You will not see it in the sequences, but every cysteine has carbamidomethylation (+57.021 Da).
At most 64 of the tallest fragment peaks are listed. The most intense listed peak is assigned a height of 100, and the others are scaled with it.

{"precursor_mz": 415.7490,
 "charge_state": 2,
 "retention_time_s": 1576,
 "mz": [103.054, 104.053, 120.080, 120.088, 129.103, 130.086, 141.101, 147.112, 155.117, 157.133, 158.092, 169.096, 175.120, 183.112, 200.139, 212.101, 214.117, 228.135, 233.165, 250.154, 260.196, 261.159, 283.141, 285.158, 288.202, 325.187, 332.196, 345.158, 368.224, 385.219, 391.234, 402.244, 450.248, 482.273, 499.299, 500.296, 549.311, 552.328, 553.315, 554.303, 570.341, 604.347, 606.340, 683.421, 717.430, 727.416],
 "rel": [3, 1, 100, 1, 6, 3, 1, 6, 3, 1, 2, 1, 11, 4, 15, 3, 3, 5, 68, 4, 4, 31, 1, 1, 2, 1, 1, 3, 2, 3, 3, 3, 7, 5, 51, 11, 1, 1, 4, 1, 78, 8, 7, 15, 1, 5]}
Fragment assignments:
y1 +R 175.12
y2 +I 288.20
y3 +N 402.24
y4 +P 499.30
y4++ 250.15
y5 +A 570.34
y6 +L 683.42
b2 +FL 261.16
b3 +A 332.20
y1-NH3 158.09
y3-NH3 385.22
y4-NH3 482.27
y5-NH3 553.32
a2 233.17
int(AP-CO) 141.10
int(AP) 169.10
int(NI-CO) 200.14
int(PN) 212.10
int(NI) 228.14
int(APN) 283.14
int(PNI) 325.19
immonium F 120.08
Possible peptides:
* FLAPNIR (99%)
Mods: none | Elemental formula: C39H63N11O9 | Calculated monoisotopic mass: 829.4810 Da | Error: +2.9 ppm | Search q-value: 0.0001 | Observed mass: 829.483 Da

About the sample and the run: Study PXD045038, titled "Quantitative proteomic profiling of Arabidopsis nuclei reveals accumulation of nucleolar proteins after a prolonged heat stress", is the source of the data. Biological source: Arabidopsis thaliana. The study asks how heat stress changes the nuclear proteome of Arabidopsis seedlings. Nuclei were isolated from 15-day-old Col-0 seedlings at 22 °C, after 37 °C for 4 h or 24 h, and after 24 h recovery at 22 °C, with three biological replicates each, and analysed by label-free quantification. Sample conditions: strain: Col-0; material: seedling nuclei; time: 15-day-old seedlings; medium: MS medium with 1% sucrose; extract: nuclear protein extract. The digestion used trypsin. Mass spectrometer used: Q Exactive Plus.